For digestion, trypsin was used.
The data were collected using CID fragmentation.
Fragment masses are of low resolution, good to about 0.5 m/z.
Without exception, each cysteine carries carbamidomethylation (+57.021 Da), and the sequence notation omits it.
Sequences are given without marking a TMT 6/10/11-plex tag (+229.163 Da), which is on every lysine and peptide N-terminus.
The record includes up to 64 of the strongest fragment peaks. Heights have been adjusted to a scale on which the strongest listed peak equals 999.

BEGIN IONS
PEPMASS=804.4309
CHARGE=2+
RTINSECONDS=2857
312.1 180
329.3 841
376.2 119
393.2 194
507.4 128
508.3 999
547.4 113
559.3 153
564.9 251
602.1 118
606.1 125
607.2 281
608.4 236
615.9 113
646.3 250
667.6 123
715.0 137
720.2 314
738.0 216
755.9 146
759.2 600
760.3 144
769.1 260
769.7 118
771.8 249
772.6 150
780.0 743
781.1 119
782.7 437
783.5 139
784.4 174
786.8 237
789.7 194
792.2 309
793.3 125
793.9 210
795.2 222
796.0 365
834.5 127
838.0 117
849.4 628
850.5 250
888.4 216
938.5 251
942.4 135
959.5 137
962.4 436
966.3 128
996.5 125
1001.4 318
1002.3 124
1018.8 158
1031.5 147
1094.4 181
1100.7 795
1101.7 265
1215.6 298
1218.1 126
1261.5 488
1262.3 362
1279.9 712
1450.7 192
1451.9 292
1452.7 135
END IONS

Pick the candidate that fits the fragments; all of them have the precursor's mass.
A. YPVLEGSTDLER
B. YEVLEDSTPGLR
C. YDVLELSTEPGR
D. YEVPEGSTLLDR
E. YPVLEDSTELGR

C

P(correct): 0.99
Peak identities: {"312.1": "y3-NH3", "329.3": "y3", "393.2": "b1", "508.3": "b2", "559.3": "y5", "607.2": "b3", "646.3": "y6", "720.2": "b4", "759.2": "y7", "760.3": "y7 M+1", "795.2": "precursor-H2O(2+)", "849.4": "b5", "850.5": "b5 M+1", "888.4": "y8", "962.4": "b6", "1001.4": "y9", "1002.3": "y9 M+1", "1031.5": "b7-H2O", "1100.7": "y10", "1101.7": "y10 M+1", "1215.6": "y11", "1261.5": "b9-H2O", "1262.3": "b9-H2O M+1"}